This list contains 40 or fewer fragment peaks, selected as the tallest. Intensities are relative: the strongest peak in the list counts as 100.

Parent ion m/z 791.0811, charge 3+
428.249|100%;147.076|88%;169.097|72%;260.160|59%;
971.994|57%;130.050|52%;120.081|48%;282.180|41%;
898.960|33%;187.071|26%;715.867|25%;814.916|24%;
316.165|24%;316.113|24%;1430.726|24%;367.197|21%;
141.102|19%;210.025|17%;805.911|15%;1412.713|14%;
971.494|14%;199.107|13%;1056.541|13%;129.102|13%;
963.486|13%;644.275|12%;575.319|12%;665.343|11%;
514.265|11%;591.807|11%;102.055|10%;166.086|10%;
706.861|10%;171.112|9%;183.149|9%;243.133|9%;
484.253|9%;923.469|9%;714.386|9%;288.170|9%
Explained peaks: 147.076: y1, 260.160: y2, 428.249: y4, 575.319: y5, 714.386: b7, 591.807: b11²⁺, 665.343: b12²⁺, 1430.726: b13, 715.867: b13²⁺, 814.916: b15²⁺, 898.960: b17²⁺, 1056.541: b20²⁺, 130.050: y1-NH3, 243.133: y2-NH3, 1412.713: b13-H2O, 706.861: b13-H2O²⁺, 805.911: b15-H2O²⁺, 963.486: b18-H2O²⁺, 141.102: internal-PA-CO, 169.097: internal-PA, 171.112: internal-TP-CO, 199.107: internal-TP, 282.180: internal-PAL, 316.165: internal-PAF, 367.197: internal-PTPA, 484.253: internal-PAFPA, 514.265: internal-PTPAF, 102.055: imm. E, 120.081: imm. F
Peptide matches:
1. RGAKAETPIEEFTPTPAFPALQ	probable
Molecular formula: C108H167N27O33
Calculated mass: 2370.2220 Da
Bond coverage: 9 of 21
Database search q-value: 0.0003
Protein match: SH3 and multiple ankyrin repeat domains protein 3 (SHANK3, Q9BYB0)
Protein's organism: Homo sapiens
Measured neutral mass: 2370.221 Da
Residues the ladder does not order: R1-T7, P8-E11, P14-T15, P16-A17, P19-A20

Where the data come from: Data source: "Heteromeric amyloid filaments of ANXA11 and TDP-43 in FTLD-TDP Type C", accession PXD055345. The sample comes from Homo sapiens. Recorded for this sample: material: prefrontal cortex, sarkosyl-insoluble filament extract; clinical group: FTLD-TDP type C; extract: sarkosyl-insoluble, chymotrypsin digest; fraction: 1. The digestion used chymotrypsin. Acquisition: HCD on Q Exactive Plus.